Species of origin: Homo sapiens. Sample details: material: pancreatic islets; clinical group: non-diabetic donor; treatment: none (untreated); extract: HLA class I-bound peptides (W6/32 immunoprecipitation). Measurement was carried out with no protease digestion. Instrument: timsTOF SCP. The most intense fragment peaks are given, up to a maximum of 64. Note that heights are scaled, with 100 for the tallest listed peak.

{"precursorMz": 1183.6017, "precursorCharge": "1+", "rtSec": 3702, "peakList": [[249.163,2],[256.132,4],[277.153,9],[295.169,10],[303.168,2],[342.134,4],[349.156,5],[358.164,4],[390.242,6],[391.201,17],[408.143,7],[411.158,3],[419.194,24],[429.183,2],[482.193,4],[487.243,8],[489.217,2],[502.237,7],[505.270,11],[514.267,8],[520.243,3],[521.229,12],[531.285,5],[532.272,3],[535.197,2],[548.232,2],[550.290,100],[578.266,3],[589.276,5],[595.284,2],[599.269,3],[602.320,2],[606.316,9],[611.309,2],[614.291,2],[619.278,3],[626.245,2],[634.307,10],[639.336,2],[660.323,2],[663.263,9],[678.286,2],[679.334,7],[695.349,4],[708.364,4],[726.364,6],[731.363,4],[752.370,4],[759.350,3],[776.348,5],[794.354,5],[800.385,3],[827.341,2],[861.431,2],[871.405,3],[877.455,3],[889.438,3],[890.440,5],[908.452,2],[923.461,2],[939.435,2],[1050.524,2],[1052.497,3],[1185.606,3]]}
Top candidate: YLIDEPSAYL [very strong]
Modifications: none | Theoretical neutral mass: 1182.5809 Da | Mass error: +11.5 ppm | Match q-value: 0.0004 | Protein: ATP-binding cassette sub-family E member 1 (ABCE1, P61221) | Organism: Homo sapiens | Order taken from the database: Y1-L2, S7-A8
Annotated peaks:
m/z 249.16: a2
m/z 256.13: internal PSA
m/z 277.15: b2
m/z 295.17: y2
m/z 342.13: internal DEP
m/z 358.16: internal IDE
m/z 390.24: b3
m/z 419.19: internal PSAY
m/z 505.27: b4
m/z 532.27: y5-H2O
m/z 550.29: y5
m/z 606.32: a5
m/z 634.31: b5
m/z 679.33: y6
m/z 731.36: b6
m/z 776.35: y7-H2O
m/z 794.35: y7
m/z 800.39: b7-H2O
m/z 861.43: a8
m/z 871.41: b8-H2O
m/z 889.44: b8
m/z 1052.50: b9